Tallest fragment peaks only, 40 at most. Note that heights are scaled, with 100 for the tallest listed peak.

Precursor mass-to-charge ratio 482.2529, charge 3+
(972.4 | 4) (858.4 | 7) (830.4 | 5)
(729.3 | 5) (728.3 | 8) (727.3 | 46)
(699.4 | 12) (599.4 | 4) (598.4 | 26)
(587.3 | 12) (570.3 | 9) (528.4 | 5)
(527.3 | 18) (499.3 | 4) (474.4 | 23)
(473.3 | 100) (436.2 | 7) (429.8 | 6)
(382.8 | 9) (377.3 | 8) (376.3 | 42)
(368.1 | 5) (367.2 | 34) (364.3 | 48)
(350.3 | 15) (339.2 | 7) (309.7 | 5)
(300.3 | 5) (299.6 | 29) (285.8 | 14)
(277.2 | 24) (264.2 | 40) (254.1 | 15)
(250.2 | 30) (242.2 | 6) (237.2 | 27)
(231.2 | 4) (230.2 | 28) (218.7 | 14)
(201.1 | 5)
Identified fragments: y(1) = 376.3, y(2) = 473.3, y(2)++ = 237.2, y(3) = 587.3, b(1) = 367.2, b(2) = 527.3, b(2)++ = 264.2, b(3) = 598.4, b(3)++ = 299.6, b(4) = 727.3, b(4)++ = 364.3, b(5) = 858.4, b(5)++ = 429.8, b(6) = 972.4, a(1) = 339.2, a(2) = 499.3, a(3) or y(3)-NH3 = 570.3, b(1) 13C = 368.1, y(1) 13C = 377.3, y(2) 13C = 474.4, b(2) 13C = 528.4, b(3) 13C = 599.4, b(4) 13C = 728.3
Best candidate: (tmt)-HC(cam)AEMNPK(tmt), very high, 99%
Elemental formula: C55[13C]8H103N15[15N]2O17S2
Precursor error: +0.0 ppm
Share of listed intensity explained: 72%
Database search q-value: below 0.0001
Protein's organism: Mus musculus
Residues the ladder does not order: none

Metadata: Species sampled: Mus musculus. Proteins were cut into peptides with trypsin. What were the spectra measured on? Orbitrap Eclipse. Fragments were measured at unit resolution, so match them within 0.5 m/z.